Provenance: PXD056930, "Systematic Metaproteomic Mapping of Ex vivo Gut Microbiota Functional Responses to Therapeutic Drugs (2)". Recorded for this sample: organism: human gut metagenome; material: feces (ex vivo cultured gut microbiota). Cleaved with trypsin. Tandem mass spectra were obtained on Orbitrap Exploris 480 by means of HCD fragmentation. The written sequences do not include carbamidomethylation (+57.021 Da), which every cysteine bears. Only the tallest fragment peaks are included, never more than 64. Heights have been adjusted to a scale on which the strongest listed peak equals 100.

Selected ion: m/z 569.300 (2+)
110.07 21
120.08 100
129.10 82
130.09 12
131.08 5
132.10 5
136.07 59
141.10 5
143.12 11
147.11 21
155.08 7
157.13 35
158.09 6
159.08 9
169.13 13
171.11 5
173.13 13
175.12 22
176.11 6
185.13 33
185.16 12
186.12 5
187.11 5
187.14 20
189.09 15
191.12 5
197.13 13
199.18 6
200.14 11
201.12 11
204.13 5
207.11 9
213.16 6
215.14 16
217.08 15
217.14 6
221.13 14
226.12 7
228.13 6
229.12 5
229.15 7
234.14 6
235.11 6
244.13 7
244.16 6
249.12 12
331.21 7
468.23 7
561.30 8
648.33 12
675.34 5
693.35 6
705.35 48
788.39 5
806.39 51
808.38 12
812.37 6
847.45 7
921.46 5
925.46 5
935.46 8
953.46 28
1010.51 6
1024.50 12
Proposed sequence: LAFTGSTEVGR
Confidence: confident
Not ruled out: nothing close
Modified residues: none; Formula: C49H80N14O17; Residues whose order the peaks leave open: T7-E8, V9-G10
Fragment matches: {"imm(F)": 120.08, "int(TG-CO)": 131.08, "a2": 157.13, "y1-NH3": 158.09, "int(TG)": 159.08, "y1": 175.12, "b2": 185.13, "int(ST)": 189.09, "int(EV-CO)": 201.12, "int(FT-CO)": 221.13, "int(EV)": 229.12, "int(FT)": 249.12, "y3": 331.21, "y9-H2O(2+)": 468.23, "y5": 561.30, "y6": 648.33, "y7": 705.35, "y8": 806.39, "y9-H2O": 935.46, "y9": 953.46, "y10": 1024.50}